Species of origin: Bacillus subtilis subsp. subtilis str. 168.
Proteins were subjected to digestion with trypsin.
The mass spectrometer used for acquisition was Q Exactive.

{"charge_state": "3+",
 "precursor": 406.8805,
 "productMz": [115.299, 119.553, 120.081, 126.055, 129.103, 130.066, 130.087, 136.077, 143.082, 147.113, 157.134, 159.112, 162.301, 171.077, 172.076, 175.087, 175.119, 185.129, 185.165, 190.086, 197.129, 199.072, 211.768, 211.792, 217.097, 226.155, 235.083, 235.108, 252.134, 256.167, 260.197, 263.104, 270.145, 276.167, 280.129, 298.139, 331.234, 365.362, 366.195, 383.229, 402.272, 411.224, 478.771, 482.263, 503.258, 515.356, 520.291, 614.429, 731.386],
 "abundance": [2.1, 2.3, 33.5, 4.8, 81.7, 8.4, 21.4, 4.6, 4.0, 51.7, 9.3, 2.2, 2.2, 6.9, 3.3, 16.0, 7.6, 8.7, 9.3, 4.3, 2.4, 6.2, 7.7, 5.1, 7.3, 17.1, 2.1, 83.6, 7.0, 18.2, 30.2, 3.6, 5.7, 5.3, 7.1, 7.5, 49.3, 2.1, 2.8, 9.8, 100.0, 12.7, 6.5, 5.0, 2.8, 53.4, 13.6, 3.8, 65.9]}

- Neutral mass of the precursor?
  Take the m/z, subtract 1.00728, multiply what remains by 3, and you get 1217.620 Da.

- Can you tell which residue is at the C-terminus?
  Residue: arginine (R).

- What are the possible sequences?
  DFPKPNPFTR
Conf.: secure, 98%

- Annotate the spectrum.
  120.081 → Imm-F
175.119 → y_1
235.108 → a_2
252.134 → y_4-NH3²⁺
263.104 → b_2
276.167 → y_2
366.195 → y_6²⁺
478.771 → y_8²⁺
503.258 → y_4-NH3
520.291 → y_4
731.386 → y_6